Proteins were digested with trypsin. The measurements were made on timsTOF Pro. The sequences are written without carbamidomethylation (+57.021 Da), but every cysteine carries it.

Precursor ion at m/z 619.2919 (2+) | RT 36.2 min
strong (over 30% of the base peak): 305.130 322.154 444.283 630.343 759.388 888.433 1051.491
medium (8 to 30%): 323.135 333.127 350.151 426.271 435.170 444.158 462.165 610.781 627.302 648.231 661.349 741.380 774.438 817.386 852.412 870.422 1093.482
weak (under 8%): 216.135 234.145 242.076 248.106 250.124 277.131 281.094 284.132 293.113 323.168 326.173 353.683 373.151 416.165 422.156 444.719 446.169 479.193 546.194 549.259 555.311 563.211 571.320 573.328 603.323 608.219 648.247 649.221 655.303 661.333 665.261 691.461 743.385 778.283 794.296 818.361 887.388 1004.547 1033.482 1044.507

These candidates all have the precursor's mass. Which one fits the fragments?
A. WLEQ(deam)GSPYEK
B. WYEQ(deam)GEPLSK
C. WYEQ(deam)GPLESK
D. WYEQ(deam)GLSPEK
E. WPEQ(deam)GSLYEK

Which one? B, WYEQ(deam)GEPLSK. Matches (b and y ions) = 1 for A, 12 for B, 10 for C, 9 for D and 1 for E.

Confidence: 0.99
Explained peaks: 234.145: y2, 444.283: y4, 573.328: y5, 630.343: y6, 759.388: y7, 888.433: y8, 444.719: y8^2, 1051.491: y9, 350.151: b2, 479.193: b3, 665.261: b5, 794.296: b6, 216.135: y2-H2O, 426.271: y4-H2O, 555.311: y5-H2O, 741.380: y7-H2O, 870.422: y8-H2O, 1033.482: y9-H2O, 648.231: b5-NH3, 322.154: a2, 610.781: p-NH3^2, 293.113: internal-YE, 422.156: internal-YEQ(deam)